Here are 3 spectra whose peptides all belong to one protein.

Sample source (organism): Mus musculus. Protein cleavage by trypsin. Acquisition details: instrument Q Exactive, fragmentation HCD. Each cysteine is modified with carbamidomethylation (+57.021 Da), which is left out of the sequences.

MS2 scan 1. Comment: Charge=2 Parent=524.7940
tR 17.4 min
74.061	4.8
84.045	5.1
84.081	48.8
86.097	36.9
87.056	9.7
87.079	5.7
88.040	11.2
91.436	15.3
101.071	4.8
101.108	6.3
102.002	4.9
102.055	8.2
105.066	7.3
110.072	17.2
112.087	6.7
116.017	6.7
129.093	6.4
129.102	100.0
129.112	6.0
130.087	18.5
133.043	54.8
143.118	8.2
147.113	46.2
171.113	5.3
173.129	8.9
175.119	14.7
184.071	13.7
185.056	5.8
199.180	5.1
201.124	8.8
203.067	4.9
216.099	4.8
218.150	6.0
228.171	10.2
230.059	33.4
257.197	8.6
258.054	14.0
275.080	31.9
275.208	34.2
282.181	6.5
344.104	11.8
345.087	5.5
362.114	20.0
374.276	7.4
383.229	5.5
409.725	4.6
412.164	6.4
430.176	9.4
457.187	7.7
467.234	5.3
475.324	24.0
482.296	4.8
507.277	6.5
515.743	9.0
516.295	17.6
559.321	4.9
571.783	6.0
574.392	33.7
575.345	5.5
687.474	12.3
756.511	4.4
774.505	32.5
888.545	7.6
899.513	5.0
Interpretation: CNSIVTVKK 0.99
Ion assignments:
m/z 129.102: y1-H2O
m/z 133.043: a1
m/z 84.081: immonium K-NH3
m/z 147.113: y1
m/z 86.097: immonium L/I
m/z 275.208: y2
m/z 574.392: y5
m/z 774.505: y7
m/z 275.080: b2
m/z 475.324: y4
m/z 362.114: b3
m/z 130.087: y1-NH3
m/z 258.054: b2-NH3
m/z 687.474: y6
m/z 344.104: b3-H2O
m/z 228.171: int(VK)
m/z 87.056: immonium N
m/z 173.129: int(SI-CO)
m/z 201.124: int(SI)
m/z 257.197: y2-H2O
m/z 457.187: b4-H2O
m/z 888.545: y8
m/z 374.276: y3
m/z 101.108: immonium K
m/z 345.087: b3-NH3
m/z 74.061: immonium T

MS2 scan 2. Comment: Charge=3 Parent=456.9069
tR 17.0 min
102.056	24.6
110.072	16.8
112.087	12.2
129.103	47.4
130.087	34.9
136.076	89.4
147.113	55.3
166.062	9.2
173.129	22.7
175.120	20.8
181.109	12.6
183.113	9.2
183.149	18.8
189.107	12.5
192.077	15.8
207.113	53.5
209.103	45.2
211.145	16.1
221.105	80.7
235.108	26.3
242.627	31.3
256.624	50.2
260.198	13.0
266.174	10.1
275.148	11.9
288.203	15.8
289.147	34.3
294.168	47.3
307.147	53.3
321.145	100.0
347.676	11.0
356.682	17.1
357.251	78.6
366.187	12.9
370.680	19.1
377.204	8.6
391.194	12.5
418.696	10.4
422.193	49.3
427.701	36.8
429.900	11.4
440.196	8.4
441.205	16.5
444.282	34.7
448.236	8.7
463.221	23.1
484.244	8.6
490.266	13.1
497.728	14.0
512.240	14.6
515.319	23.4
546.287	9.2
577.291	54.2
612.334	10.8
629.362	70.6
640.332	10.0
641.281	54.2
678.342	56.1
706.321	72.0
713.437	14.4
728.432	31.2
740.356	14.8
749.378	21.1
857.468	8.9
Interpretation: RHM(+15.99)AEVNASPLK 0.99
Ion assignments:
m/z 321.145: b5^2
m/z 221.105: b3^2
m/z 357.251: y3
m/z 629.362: y6
m/z 147.113: y1
m/z 641.281: b5
m/z 256.624: b4^2
m/z 129.103: y1-H2O
m/z 294.168: b2
m/z 427.701: b7^2
m/z 130.087: y1-NH3
m/z 444.282: y4
m/z 728.432: y7
m/z 102.056: immonium E
m/z 515.319: y5
m/z 463.221: b8^2
m/z 370.680: b6^2
m/z 183.149: int(PL-CO)
m/z 110.072: immonium H
m/z 441.205: b3
m/z 211.145: int(PL)
m/z 740.356: b6
m/z 512.240: b4
m/z 497.728: b9-H2O^2
m/z 260.198: y2
m/z 112.087: immonium R-NH3
m/z 612.334: y6-NH3
m/z 418.696: b7-H2O^2
m/z 266.174: a2
m/z 857.468: y8
m/z 377.204: b3-CH4SO
m/z 484.244: a4

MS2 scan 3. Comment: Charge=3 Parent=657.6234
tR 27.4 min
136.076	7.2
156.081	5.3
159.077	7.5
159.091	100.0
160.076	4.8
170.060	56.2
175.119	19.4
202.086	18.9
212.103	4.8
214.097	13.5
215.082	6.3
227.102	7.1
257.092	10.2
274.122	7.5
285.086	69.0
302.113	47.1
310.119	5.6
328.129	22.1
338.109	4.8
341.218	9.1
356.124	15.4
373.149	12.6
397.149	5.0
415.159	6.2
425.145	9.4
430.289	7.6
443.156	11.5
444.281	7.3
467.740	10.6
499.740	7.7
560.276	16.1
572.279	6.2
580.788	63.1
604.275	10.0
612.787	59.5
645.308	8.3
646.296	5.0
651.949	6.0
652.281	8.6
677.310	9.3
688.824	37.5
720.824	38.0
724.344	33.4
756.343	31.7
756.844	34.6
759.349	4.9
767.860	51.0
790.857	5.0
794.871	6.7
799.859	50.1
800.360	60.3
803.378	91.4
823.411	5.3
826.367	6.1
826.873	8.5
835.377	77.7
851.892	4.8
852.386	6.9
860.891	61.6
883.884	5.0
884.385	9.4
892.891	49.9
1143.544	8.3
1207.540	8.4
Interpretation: WDASASEPEYM(+15.99)EEVRR 0.99
Ion assignments:
m/z 159.091: immonium W
m/z 803.378: y14-CH4SO^2
m/z 835.377: y14^2
m/z 580.788: y9-CH4SO^2
m/z 860.891: y15-CH4SO^2
m/z 800.360: y13^2 isotope
m/z 612.787: y9^2
m/z 767.860: y13-CH4SO^2
m/z 799.859: y13^2
m/z 892.891: y15^2
m/z 302.113: b2
m/z 720.824: y11^2
m/z 688.824: y11-CH4SO^2
m/z 756.844: y12^2 isotope
m/z 724.344: y12-CH4SO^2
m/z 756.343: y12^2
m/z 175.119: y1
m/z 373.149: b3
m/z 467.740: y7-CH4SO^2
m/z 604.275: y9-NH3^2
m/z 884.385: y15-NH3^2
m/z 677.310: y10^2
m/z 652.281: p-NH3^3 isotope
m/z 826.873: y14-H2O^2 isotope
m/z 1207.540: y9-NH3
m/z 645.308: y10-CH4SO^2
m/z 499.740: y7^2
m/z 430.289: y3
m/z 274.122: a2
m/z 159.077: int(AS)
m/z 136.076: immonium Y
m/z 227.102: int(EP)
m/z 826.367: y14-H2O^2
m/z 651.949: p-NH3^3
m/z 883.884: y15-H2O^2
m/z 790.857: y13-H2O^2

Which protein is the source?
Mitofusin-2 (Mfn2, Q80U63).

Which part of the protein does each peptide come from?
CNSIVTVKK (8-16), RHMAEVNASPLK (19-30), WDASASEPEYMEEVRR (260-275).

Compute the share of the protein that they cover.
They account for 37 of the protein's 757 residues (5%).